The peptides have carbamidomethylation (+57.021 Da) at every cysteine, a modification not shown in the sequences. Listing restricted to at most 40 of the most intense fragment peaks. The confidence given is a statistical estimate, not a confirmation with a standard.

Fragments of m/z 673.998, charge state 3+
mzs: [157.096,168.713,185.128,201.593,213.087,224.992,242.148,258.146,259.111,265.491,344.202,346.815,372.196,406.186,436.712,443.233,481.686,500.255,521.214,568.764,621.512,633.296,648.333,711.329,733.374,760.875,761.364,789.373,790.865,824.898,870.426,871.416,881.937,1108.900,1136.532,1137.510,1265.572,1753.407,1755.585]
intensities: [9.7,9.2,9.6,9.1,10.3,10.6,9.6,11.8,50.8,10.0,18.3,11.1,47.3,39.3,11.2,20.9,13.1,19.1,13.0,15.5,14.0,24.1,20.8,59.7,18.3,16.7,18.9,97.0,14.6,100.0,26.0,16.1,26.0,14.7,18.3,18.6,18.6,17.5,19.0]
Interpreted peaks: 406.186 (y(3) +CAR) | 521.214 (y(4) +D) | 733.374 (y(6) +LV) | 870.426 (y(7) +H) | 1136.532 (y(9) +HE) | 568.764 (y(9)++) | 1265.572 (y(10) +E) | 633.296 (y(10)++) | 711.329 (y(12)++ +GV) | 760.875 (y(13)++ +V) | 789.373 (y(14)++ +G) | 824.898 (y(15)++ +A) | 259.111 (b(2) +(fo)-MV) | 372.196 (b(3) +L) | 443.233 (b(4) +A) | 500.255 (b(5) +G) | 344.202 (a(3)) | 157.096 (int. GV) | 185.128 (int. LA) | 242.148 (int. LAG)
Suggested sequence: (fo)-MVLAGVGVEHEHLVDCAR
Confidence: probable, 90%
Could also be: none
Share of listed intensity explained: 70%; Neutral mass: 2018.972 Da; Stretches of unproven order: M1-V2, G7-V8, H10-E11, L13-V14, C16-R18

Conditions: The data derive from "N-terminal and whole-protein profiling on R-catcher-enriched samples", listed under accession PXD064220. The sample derives from Homo sapiens. The sample: material: cell line lysate, R-catcher-enriched proteins; treatment: R-catcher pull-down (N-terminal arginylation binder); extract: whole-protein tryptic digest, high-pH RPLC fractionated; fraction: high-pH fraction 05. The enzyme used for digestion was trypsin. Spectra from Q Exactive, fragmentation method HCD.